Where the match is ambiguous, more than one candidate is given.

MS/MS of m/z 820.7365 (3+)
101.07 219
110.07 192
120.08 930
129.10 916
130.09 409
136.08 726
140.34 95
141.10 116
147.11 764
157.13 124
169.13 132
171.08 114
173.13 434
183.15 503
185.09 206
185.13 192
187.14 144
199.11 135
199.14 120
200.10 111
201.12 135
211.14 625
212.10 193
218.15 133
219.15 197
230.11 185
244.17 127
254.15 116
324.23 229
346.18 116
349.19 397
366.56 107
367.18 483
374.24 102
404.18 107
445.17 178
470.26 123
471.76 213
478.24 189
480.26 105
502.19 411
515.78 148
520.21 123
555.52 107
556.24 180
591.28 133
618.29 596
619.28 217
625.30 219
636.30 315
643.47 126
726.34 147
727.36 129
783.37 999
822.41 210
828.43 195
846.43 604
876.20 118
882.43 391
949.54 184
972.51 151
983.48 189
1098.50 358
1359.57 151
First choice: QTYSGVPIIAANM[Oxidation]DTVGTFEMAK
Posterior probability: 99%
Runners-up: none close
PTMs: oxidation on M13
Theoretical neutral mass: 2459.1712 Da
Precursor mass error: +6.7 ppm
Explained intensity: 67%
Source protein: GMP reductase 2 (GMPR2, Q9P2T1)
Taxon: Homo sapiens
Neutral mass: 2459.188 Da
Labelled peaks: 101.07: a1, 120.08: F immonium, 129.10: y1-H2O, 130.09: y1-NH3, 136.08: Y immonium, 147.11: y1, 157.13: int IA-CO, 183.15: int PI-CO, 185.13: int IA, 201.12: y2-NH3, 211.14: int PI, 212.10: b2-H2O, 218.15: y2, 230.11: b2, 254.15: int GVP, 324.23: int PII, 349.19: y3, 478.24: y4, 520.21: b5-NH3, 618.29: b6-H2O, 619.28: b6-NH3, 625.30: y5, 636.30: b6, 726.34: y6, 783.37: y7, 828.43: b8-H2O, 846.43: b8, 882.43: y8, 983.48: y9, 1098.50: y10, 1359.57: y12

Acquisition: The sample derives from Homo sapiens. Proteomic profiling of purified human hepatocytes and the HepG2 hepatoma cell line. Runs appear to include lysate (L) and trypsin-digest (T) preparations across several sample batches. Experimental condition: method: Q Exactive, LC-MS/MS. The enzyme used for digestion was trypsin. Fragmentation type: HCD.